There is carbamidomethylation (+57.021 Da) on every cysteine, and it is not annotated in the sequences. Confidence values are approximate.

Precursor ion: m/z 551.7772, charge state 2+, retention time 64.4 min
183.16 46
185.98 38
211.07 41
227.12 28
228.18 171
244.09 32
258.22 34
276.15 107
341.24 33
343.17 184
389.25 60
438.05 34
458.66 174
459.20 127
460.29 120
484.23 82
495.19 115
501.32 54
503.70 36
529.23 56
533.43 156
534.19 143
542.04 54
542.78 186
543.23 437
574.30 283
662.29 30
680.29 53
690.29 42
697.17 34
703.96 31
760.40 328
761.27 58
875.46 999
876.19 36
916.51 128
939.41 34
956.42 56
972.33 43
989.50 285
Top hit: INDWNALEK
Reliability: 99%
PTMs: none; Share of listed intensity explained: 69%; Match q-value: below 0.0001
Assigned peaks: y7 = 875.46 | precursor-H2O++ = 543.23 | y6 = 760.40 | y8 = 989.50 | y5 = 574.30 | b3 = 343.17 | b2 = 228.18 | y4 = 460.29 | y8++ = 495.19 | y2 = 276.15 | y3 = 389.25 | y6 isotope = 761.27 | b8 = 956.42 | b4 = 529.23 | a4 = 501.32 | b2-NH3 = 211.07 | b8-NH3 = 939.41 | y2-H2O = 258.22

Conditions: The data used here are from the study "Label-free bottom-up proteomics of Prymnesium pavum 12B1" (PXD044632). Derived from Prymnesium parvum. The sample: strain: 12B1; material: lyophilized cell pellet; extract: tryptic peptides (urea/SDS lysate). For digestion, trypsin was used. MS2 spectra: CID, acquired on Orbitrap Fusion. Expect fragment mass errors of up to 0.5 m/z.